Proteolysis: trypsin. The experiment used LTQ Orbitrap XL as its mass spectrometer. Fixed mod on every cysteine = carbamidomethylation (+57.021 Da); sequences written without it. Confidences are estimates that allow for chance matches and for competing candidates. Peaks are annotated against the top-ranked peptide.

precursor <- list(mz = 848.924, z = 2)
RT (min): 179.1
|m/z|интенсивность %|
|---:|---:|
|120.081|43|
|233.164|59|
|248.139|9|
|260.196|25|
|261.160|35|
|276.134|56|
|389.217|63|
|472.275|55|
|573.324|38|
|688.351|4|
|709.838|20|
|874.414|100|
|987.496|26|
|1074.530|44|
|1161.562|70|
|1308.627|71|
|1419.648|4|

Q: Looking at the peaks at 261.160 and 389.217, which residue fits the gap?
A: That is a gap of 128.057, so it matches glutamine (Q) (residue mass 128.059).

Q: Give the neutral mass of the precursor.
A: M = (m/z − 1.00728) × 2 = 1695.833 Da.

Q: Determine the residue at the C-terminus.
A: It is lysine (K).

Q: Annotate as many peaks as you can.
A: {"874.414": "y8+", "1308.627": "y12+", "1161.562": "y11+", "389.217": "b3+", "233.164": "a2+", "276.134": "FQ internal", "472.275": "y4+", "1074.530": "y10+", "120.081": "immonium F", "573.324": "y5+", "261.160": "b2+", "987.496": "y9+", "260.196": "y2+", "709.838": "y13-H2O++", "248.139": "FQ-CO internal", "1419.648": "b13-H2O+", "688.351": "y6+"}

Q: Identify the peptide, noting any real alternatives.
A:
- IFQFSSIGEDTPDLK (confidence 0.99)

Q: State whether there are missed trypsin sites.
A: No.

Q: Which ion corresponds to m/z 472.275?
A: m/z 472.275 = y4+; the last 4 residues (PDLK), charge 1+.

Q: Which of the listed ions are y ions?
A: y2, y4, y5, y6, y8, y9, y10, y11 and y12.

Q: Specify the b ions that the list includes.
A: b2 and b3.